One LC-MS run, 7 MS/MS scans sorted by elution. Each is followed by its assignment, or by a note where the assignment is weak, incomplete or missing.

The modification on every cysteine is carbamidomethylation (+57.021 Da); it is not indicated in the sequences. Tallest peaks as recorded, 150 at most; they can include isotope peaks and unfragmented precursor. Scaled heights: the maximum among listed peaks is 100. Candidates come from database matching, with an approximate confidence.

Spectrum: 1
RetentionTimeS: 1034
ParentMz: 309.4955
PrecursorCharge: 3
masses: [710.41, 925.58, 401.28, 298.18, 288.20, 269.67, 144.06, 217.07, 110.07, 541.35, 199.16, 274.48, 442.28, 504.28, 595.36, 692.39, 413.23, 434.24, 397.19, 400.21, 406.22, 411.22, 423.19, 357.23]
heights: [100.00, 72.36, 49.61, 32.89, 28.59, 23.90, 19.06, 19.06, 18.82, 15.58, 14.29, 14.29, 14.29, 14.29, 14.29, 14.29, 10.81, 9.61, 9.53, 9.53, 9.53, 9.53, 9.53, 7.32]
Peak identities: 110.07 immonium H; 288.20 y2; 298.18 y5(2+); 401.28 y3; 406.22 y7(2+); 423.19 internal DGHL; 595.36 y5
Ranking:
  DTDGHLIR (firm)
Explained intensity: 30%

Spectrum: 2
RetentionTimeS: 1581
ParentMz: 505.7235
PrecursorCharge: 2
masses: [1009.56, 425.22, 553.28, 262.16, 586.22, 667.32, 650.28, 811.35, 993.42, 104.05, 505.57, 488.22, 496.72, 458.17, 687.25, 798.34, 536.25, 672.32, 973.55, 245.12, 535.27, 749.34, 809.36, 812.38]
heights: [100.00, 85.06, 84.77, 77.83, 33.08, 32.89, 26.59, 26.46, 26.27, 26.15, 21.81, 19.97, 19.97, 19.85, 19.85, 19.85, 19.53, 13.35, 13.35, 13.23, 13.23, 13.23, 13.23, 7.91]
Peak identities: 104.05 immonium M; 425.22 y3; 458.17 b4; 496.72 precursor-H2O(2+); 535.27 y4-H2O; 536.25 y4-NH3; 553.28 y4; 667.32 y5
Ranking:
  (pyro)-QTMNQYSR (good)
Explained intensity: 40%

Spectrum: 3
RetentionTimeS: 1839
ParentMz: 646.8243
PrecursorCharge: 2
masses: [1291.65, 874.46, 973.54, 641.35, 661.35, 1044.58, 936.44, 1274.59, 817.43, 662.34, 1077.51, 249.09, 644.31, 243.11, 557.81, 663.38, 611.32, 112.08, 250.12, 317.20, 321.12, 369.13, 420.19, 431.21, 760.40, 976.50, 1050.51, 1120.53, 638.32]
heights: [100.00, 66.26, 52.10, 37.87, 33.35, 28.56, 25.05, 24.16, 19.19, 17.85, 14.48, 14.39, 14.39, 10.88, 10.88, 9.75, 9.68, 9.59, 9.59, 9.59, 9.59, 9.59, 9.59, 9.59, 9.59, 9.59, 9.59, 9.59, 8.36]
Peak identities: 249.09 b2; 317.20 y3; 638.32 precursor-NH3(2+); 817.43 y7; 874.46 y8; 973.54 y9; 1044.58 y10
Ranking:
  M(ox)TAVGLCQVAAR (good)
Explained intensity: 33%

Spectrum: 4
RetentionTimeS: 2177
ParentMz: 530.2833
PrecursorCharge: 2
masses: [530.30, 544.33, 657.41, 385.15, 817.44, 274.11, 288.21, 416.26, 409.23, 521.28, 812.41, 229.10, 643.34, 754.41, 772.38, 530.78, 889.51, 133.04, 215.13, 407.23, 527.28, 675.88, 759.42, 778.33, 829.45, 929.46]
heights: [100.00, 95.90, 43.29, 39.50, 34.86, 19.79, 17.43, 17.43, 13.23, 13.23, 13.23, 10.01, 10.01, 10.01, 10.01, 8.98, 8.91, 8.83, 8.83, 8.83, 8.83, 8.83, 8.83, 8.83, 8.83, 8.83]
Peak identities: 133.04 immonium C(cam); 288.21 y2; 409.23 y6(2+); 416.26 y3; 521.28 precursor-H2O(2+); 544.33 y4; 657.41 y5; 772.38 b6; 817.44 y6
Ranking:
  ELCIQQLR (firm)
Explained intensity: 47%

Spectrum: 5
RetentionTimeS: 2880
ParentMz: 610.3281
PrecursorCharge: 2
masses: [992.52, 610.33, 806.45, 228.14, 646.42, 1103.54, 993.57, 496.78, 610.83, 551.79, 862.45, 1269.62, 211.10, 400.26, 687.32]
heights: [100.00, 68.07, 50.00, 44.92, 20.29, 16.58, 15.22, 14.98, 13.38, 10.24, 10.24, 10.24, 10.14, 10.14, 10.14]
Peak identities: 228.14 b2; 551.79 y9-H2O(2+); 610.33 precursor(2+); 610.83 precursor(2+) isotope; 646.42 y6; 806.45 y7; 992.52 y8; 1103.54 y9-NH3
Ranking:
  VQWCSLSVIK (good)
Explained intensity: 80%

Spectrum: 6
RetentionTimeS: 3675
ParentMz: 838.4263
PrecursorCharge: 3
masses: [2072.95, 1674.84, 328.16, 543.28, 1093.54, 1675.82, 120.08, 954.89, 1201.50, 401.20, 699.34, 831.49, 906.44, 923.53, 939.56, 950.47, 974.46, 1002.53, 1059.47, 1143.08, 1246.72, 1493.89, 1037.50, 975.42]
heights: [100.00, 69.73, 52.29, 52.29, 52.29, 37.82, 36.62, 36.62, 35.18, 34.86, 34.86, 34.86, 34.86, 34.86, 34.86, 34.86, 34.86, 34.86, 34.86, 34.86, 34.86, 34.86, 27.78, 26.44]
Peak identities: 120.08 immonium F; 906.44 y7; 1093.54 y19(2+); 1143.08 y20(2+); 2072.95 y18
Ranking:
  IDVLFNVAGFVHHGTILDCEEK (tentative)

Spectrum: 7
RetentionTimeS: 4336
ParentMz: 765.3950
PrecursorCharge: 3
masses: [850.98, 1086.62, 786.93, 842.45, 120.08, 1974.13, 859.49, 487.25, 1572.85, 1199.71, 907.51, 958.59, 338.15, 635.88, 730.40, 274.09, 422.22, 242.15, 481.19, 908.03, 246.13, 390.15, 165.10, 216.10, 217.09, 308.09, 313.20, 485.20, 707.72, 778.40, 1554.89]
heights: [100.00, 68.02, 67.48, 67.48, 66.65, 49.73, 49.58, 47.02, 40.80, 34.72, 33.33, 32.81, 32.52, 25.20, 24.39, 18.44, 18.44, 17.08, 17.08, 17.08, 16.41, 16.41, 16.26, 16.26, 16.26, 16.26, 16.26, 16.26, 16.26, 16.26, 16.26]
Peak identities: 120.08 immonium F; 635.88 y11(2+); 786.93 y14(2+); 842.45 y15-NH3(2+); 850.98 y15(2+); 859.49 y7; 907.51 y16(2+); 1086.62 y9; 1199.71 y10; 1554.89 y14-H2O; 1572.85 y14
Ranking:
  (ac)-MFCLQSSQALQVLENSLRK (good)
Explained intensity: 57%

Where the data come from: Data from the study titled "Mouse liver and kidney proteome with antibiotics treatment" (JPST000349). Origin (species): Mus musculus. The sample: material: kidney. Cleaved with trypsin. Recorded on TripleTOF 5600.